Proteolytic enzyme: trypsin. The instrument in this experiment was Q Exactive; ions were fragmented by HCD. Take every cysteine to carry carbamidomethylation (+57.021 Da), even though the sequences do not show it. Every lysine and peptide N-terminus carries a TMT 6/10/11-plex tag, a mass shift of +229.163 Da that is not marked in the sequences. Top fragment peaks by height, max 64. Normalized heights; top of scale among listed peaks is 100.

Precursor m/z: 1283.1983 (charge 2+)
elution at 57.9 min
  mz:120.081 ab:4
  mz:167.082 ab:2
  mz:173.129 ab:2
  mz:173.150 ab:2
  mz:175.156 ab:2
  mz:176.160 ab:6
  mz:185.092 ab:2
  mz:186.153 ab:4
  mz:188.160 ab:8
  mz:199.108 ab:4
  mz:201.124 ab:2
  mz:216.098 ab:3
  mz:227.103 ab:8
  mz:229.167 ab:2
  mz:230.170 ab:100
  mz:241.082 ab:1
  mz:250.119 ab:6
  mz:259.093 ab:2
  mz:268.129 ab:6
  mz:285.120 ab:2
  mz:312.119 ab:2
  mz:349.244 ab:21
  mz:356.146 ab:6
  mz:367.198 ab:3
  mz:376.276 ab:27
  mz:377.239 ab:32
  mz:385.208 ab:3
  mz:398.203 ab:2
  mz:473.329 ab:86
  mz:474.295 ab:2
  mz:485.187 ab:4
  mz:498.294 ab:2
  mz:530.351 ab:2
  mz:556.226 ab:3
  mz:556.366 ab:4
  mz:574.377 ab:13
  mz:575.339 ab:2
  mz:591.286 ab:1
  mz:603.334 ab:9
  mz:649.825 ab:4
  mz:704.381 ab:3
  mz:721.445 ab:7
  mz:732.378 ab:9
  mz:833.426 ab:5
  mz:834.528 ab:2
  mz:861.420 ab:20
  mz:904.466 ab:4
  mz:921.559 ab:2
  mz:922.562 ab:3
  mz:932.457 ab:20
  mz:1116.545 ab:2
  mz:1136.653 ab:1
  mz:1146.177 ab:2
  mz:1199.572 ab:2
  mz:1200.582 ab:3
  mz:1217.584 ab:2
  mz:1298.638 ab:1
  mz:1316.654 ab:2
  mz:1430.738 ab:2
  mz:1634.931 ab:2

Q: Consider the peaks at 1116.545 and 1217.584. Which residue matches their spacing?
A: A residue mass of 101.048, that of threonine (T), matches the observed gap of 101.039.

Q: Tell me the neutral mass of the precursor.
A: By the relation M = (m/z − 1.00728) × 2, M is 2564.382 Da.

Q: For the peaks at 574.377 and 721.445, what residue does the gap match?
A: The difference is 147.068, which corresponds to phenylalanine (F), residue mass 147.068.

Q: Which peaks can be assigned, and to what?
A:
- y1+ +K, 376.276
- y2+ +P, 473.329
- y3+ +T, 574.377
- y4+ +F, 721.445
- y5+ +L, 834.528
- y6+ +S, 921.559
- y8+ +SQ, 1136.653
- b1+ +F, 377.239
- b2+ +P, 474.295
- b3+ +E, 603.334
- b4+ +E, 732.378
- b5+ +E, 861.420
- b6+ +A, 932.457
- b8+ +PS, 1116.545
- b9+ +T, 1217.584
- b10+ +V, 1316.654
- y3-H2O+, 556.366
- b9-H2O+, 1199.572
- b10-H2O+, 1298.638
- a1+, 349.244
- a3+, 575.339
- a4+, 704.381
- a5+, 833.426
- a6+, 904.466
- PS-H2O internal, 167.082
- TV-CO internal, 173.129
- PS internal, 185.092
- TP internal, 199.108
- TV internal, 201.124
- SQ internal, 216.098
- PE internal, 227.103
- EE-H2O internal, 241.082
- EE internal, 259.093
- PEE internal, 356.146
- PSTV internal, 385.208
- PEEE internal, 485.187
- PSTVL internal, 498.294
- PEEEA internal, 556.226
- immonium F, 120.081
- whole tag, 230.170
- y6+ 13C, 922.562
- b9-H2O+ 13C, 1200.582

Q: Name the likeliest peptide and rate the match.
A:
1) FPEEEAPSTVLSQSLFTPK, 99%

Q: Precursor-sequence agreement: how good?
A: Against the calculated m/z of 1283.1963, the error is +1.6 ppm.

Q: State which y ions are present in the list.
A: y1, y2, y3, y4, y5, y6 and y8.

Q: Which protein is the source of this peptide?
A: Dolichyl-diphosphooligosaccharide--protein glycosyltransferase subunit 2 (Rpn2, Q9DBG6), residues 505 to 523.